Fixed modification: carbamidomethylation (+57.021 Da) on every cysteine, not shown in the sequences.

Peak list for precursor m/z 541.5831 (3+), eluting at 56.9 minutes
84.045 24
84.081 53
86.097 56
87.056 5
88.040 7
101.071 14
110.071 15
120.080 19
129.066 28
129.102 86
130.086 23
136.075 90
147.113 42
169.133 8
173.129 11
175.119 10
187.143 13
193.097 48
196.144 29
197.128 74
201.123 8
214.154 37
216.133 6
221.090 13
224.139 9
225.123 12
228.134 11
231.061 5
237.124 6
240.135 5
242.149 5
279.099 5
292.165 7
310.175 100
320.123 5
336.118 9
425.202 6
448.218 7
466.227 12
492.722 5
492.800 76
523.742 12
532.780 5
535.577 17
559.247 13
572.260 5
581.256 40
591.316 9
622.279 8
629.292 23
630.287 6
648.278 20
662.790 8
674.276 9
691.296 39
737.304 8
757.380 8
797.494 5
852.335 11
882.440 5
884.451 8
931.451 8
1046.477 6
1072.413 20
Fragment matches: 147.113 [y1 +K], 310.175 [y2 +Y], 425.202 [y3 +D], 629.292 [y5 +GF], 757.380 [y6 +K], 931.451 [y8 +SS], 466.227 [y8 2+], 1046.477 [y9 +D], 523.742 [y9 2+], 581.256 [y10 2+ +D], 662.790 [y11 2+ +Y], 691.296 [y12 2+ +G], 242.149 [b2 +QI], 129.102 [y1-H2O], 130.086 [y1-NH3], 292.165 [y2-H2O], 224.139 [b2-H2O], 225.123 [b2-NH3], 559.247 [b5-H2O], 674.276 [b6-H2O], 648.278 [b12-H2O 2+], 101.071 [a1], 214.154 [a2], 535.577 [precursor-H2O 3+], 193.097 [int(GY-CO)], 216.133 [int(SK)], 221.090 [int(GY)], 231.061 [int(DD)], 279.099 [int(YD)], 320.123 [int(GFD)], 336.118 [int(GYD)], 448.218 [int(KGFD)], 84.045 [immonium Q-NH3], 84.081 [immonium K-NH3], 86.097 [immonium L/I], 88.040 [immonium D], 120.080 [immonium F], 136.075 [immonium Y]
Call: QIGYDDSSKGFDYK (99%)
Modifications: none
Theoretical neutral mass: 1621.7260 Da

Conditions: Proteins were cut into peptides with trypsin. These are HCD spectra acquired on Q Exactive HF.